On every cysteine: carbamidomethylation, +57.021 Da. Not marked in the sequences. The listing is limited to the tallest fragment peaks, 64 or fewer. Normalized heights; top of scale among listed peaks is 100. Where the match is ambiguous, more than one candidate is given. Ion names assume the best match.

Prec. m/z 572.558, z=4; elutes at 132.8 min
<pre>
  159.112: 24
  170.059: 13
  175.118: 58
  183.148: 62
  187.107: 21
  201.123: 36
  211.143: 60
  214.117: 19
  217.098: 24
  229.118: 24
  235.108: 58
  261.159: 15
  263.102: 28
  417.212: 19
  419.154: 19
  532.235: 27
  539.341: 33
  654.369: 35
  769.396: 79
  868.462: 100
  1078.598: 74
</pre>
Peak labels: 175.118 [y1+ +R], 539.341 [y4+ +VHK], 654.369 [y5+ +D], 769.396 [y6+ +D], 868.462 [y7+ +V], 1078.598 [y9+ +PI], 229.118 [b2+ +ID], 532.235 [b5-H2O+], 201.123 [a2+], 159.112 [internal-SV-CO], 183.148 [internal-PI-CO], 187.107 [internal-SV], 211.143 [internal-PI], 214.117 [internal-VN], 217.098 [internal-FS-H2O], 235.108 [internal-FS], 261.159 [internal-IF], 263.102 [internal-DF]
Candidate sequences:
- IDFSSIFSVVNPIVDDVHKR 0.90
Mods: none | Theoretical neutral mass: 2286.2008 Da | Explained intensity: 94% | Source protein: Histidinol dehydrogenase, chloroplastic (LOC100816684, I1MG54) | Position in protein: 58-77 | Order not fixed by the main ion series: I1-D2, F3-N11, P12-I13, V17-K19

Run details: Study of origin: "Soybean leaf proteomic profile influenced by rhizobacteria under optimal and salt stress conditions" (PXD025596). Biological source: Glycine max. Experimental condition: material: leaf; setting: growth chamber, vermiculite; time: 28 days after planting. Digestion enzyme: trypsin. Instrument = Q Exactive HF.